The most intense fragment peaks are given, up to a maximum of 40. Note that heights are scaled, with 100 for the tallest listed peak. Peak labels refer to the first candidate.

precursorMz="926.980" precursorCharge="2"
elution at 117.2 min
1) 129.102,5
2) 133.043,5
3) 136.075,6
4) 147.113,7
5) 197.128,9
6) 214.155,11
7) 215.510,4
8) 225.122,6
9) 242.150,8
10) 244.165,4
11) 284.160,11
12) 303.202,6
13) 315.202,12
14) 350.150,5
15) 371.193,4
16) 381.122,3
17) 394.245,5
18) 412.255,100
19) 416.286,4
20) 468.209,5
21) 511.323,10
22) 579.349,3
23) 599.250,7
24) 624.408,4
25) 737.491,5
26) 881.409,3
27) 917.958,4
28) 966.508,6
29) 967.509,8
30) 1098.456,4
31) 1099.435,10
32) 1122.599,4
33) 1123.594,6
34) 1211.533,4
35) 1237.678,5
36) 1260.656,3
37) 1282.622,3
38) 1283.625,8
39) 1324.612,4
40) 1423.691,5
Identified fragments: nothing assigned
First choice: no reliable match
Neutral mass: 1851.945 Da

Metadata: Experimental condition: organism: microbial mat metagenome (Epsilon- and Gammaproteobacteria); material: filamentous microbial biofilm; setting: shallow-water marine gas vent, about 3 m depth; extract: total protein, Laemmli buffer and urea, in-gel trypsin digest; method: label-free nanoLC-MS/MS, C18, Q Exactive HF, data-dependent acquisition. The digest was prepared with trypsin.